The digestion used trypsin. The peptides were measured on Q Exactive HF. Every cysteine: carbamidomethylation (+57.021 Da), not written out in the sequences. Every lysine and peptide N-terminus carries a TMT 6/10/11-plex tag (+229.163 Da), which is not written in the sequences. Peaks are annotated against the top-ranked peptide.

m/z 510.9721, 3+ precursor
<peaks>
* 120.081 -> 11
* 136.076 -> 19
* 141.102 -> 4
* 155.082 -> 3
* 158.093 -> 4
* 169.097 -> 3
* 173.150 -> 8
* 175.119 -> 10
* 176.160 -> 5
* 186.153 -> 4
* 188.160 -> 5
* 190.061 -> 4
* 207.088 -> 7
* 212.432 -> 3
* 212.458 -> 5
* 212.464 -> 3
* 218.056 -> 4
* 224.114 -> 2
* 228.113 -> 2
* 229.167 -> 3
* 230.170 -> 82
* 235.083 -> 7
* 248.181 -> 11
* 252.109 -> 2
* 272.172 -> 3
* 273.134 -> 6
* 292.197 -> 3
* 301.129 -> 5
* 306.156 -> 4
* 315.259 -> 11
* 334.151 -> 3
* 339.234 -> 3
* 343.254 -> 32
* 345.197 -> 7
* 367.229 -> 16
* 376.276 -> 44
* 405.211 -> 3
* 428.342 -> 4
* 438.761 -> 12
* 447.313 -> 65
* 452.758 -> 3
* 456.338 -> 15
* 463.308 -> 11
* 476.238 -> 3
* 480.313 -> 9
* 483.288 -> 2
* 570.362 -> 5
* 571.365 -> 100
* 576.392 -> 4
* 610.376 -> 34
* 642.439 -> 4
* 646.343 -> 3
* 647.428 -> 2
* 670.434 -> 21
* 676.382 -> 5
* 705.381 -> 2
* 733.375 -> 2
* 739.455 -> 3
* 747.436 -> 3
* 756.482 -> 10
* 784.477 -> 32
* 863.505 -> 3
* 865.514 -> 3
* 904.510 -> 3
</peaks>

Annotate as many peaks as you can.
y1 = 376.276; y2 = 447.313; y3 = 610.376; y4 = 747.436; b1 = 343.254; b2 = 456.338; b3 = 571.365; b4 = 670.434; b5 = 784.477; b6-NH3 = 904.510; b6-NH3++ = 452.758; a1 = 315.259; a2 = 428.342; a4 = 642.439; a5 = 756.482; NH-CO internal = 224.114; NH internal = 252.109; HY-CO internal = 273.134; HY internal = 301.129; imm(Y) = 136.076; whole tag = 230.170

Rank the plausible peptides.
#1 LIDVNHYAK 99%

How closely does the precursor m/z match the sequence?
theoretical_mz=510.9730; error=-1.8 ppm.